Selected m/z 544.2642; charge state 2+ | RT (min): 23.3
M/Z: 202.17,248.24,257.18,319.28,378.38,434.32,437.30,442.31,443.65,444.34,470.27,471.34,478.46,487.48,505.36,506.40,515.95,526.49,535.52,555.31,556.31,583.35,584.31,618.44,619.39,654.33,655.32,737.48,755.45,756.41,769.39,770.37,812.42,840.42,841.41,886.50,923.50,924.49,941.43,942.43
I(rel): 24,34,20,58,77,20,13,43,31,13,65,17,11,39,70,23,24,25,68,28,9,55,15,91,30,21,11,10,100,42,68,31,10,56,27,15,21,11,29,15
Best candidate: GGSMHIADATK (99%)
Modified residues: none; Elemental formula: C44H74N14O16S; Theoretical neutral mass: 1086.5128 Da; Precursor mass error: +1.0 ppm; Intensity explained: 91%; Bond coverage: 10 of 10; Residues the ladder does not order: none
Marked peaks: 755.45 (y7), 618.44 (y6), 378.38 (y7²⁺), 505.36 (y5), 535.52 (parent-H2O²⁺), 769.39 (b8), 470.27 (b5), 319.28 (y3), 840.42 (b9), 583.35 (b6), 756.41 (y7 isotope), 487.48 (y9²⁺), 248.24 (y2), 443.65 (y8²⁺), 770.37 (b8 isotope), 619.39 (y6 isotope), 941.43 (b10), 555.31 (a6), 841.41 (b9 isotope), 202.17 (b3), 515.95 (y10²⁺), 506.40 (y5 isotope), 654.33 (b7), 923.50 (b10-H2O), 434.32 (y4), 471.34 (b5 isotope), 942.43 (b10 isotope), 584.31 (b6 isotope), 886.50 (y8), 655.32 (b7 isotope), 478.46 (y9-H2O²⁺), 924.49 (b10-H2O isotope), 812.42 (a9), 737.48 (y7-H2O)

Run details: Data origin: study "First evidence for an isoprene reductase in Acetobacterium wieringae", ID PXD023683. Experimental condition: organism: enrichment culture (Acetobacterium wieringae and Comamonas sp.); material: cells; medium: H2/bicarbonate minimal medium; treatment: no isoprene; time: 10 days. Protein cleavage by trypsin. Run on Orbitrap Fusion Lumos, fragmented with HCD. The fragment scans are low resolution (about ±0.5 m/z).